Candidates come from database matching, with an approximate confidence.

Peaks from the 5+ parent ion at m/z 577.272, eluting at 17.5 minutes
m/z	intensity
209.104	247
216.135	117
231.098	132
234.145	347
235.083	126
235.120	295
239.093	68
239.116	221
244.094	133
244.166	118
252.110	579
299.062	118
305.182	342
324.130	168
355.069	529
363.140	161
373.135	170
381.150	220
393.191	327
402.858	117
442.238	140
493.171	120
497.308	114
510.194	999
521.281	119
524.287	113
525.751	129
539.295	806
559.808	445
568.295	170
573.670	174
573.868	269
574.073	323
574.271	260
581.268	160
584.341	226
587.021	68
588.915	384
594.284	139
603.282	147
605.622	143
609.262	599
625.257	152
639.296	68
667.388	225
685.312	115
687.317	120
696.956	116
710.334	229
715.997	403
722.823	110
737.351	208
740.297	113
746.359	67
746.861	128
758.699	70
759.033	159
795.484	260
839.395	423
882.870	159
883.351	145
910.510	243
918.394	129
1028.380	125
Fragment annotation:
m/z 234.145: y2+ +SK
m/z 305.182: y3+ +A
m/z 442.238: y4+ +H
m/z 539.295: y5+ +P
m/z 667.388: y6+ +K
m/z 795.484: y7+ +K
m/z 910.510: y8+ +D
m/z 524.287: y9++ +H
m/z 559.808: y10++ +A
m/z 746.359: y13++ +EED
m/z 839.395: y15++ +GE
m/z 605.622: y16+++ +H
m/z 639.296: y17+++ +T
m/z 715.997: y19+++ +TE
m/z 758.699: y20+++ +K
m/z 252.110: b2+ +HN
m/z 381.150: b3+ +E
m/z 510.194: b4+ +E
m/z 609.262: b5+ +V
m/z 737.351: b6+ +K
m/z 603.282: b10++
m/z 882.870: b15++
m/z 588.915: b15+++
m/z 918.394: b16++ +A
m/z 216.135: y2-H2O+
m/z 521.281: y5-H2O+
m/z 235.083: b2-NH3+
m/z 363.140: b3-H2O+
m/z 493.171: b4-NH3+
m/z 525.751: b9-H2O++
m/z 594.284: b10-H2O++
m/z 687.317: b12-H2O++
m/z 581.268: a5+
m/z 573.670: precursor-H2O^5
m/z 573.868: precursor-NH3^5
m/z 209.104: internal AH
m/z 231.098: internal TE
m/z 235.120: internal PH
m/z 239.116: internal TH
m/z 244.094: internal NE
m/z 324.130: internal HGE
m/z 373.135: internal NEE
m/z 393.191: internal PHAS
m/z 574.073: precursor-NH3^5 M+1
m/z 574.271: precursor-NH3^5 M+2
m/z 759.033: y20+++ M+1
ID: HNEEVKTETHGEEEDAHDKKPHASK - 0.99
PTMs: none
Chemical formula: C119H184N38O46
Theoretical neutral mass: 2881.3227 Da
Bonds covered: 18 of 24
Protein match: Ubiquitin carboxyl-terminal hydrolase 3 (UBP3, Q01477)
Position in protein: 261-285
Measured neutral mass: 2881.324 Da
Residues the ladder does not order: H1-N2, T7-E8, G11-E12, E13-D15, S24-K25

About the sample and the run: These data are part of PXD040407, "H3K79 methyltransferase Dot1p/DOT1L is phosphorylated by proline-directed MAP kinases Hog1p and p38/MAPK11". Origin (species): Saccharomyces cerevisiae. The study maps sites on the H3K79 methyltransferase Dot1p that are phosphorylated by the MAP kinase Hog1p, using in vitro kinase assays with dead-kinase controls (Hog1p-K52R, Hog1p-D144A) to rule out co-purified kinases. This entry holds one run: Dot1p purified from a yeast hog1 slt2 double-knockout strain. The sample: material: purified Dot1p protein (gel band). Enzyme: trypsin. The instrument in this experiment was Q Exactive HF.